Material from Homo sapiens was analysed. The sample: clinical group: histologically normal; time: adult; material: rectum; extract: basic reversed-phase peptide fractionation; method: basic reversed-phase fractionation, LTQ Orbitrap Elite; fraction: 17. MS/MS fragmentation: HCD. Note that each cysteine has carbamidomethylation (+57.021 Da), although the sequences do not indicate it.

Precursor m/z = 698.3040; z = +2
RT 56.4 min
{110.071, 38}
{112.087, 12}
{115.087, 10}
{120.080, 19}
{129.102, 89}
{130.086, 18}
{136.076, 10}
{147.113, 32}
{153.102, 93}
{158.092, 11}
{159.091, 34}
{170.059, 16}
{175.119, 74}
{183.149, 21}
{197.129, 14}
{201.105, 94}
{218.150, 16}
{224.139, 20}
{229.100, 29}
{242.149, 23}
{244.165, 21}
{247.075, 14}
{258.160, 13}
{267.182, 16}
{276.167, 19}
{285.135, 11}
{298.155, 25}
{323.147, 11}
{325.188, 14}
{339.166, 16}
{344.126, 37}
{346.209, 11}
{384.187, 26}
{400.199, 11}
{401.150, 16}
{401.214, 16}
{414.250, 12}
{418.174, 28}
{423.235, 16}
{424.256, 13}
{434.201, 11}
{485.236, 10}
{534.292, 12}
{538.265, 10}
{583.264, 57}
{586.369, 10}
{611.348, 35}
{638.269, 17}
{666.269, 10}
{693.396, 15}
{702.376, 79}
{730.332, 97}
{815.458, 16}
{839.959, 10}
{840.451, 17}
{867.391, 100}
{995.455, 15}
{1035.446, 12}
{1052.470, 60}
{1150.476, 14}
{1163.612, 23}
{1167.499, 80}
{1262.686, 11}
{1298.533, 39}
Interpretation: PMDGQHFCFTR
P(correct): 0.99
Runners-up: nothing close
Modified residues: only the fixed ones; Precursor error: +5.3 ppm; Organism: Homo sapiens; Measured neutral mass: 1394.593 Da
Assigned peaks: 110.071 [Imm-H]; 112.087 [Imm-R-NH3]; 120.080 [Imm-F]; 158.092 [y1-NH3]; 175.119 [y1]; 201.105 [a2]; 229.100 [b2]; 247.075 [int. MD]; 276.167 [y2]; 285.135 [int. HF]; 323.147 [int. GQH]; 344.126 [b3]; 401.150 [b4]; 423.235 [y3]; 434.201 [y6^2]; 583.264 [y4]; 638.269 [a6]; 666.269 [b6]; 730.332 [y5]; 867.391 [y6]; 995.455 [y7]; 1035.446 [y8-NH3]; 1052.470 [y8]; 1150.476 [y9-NH3]; 1167.499 [y9]; 1298.533 [y10]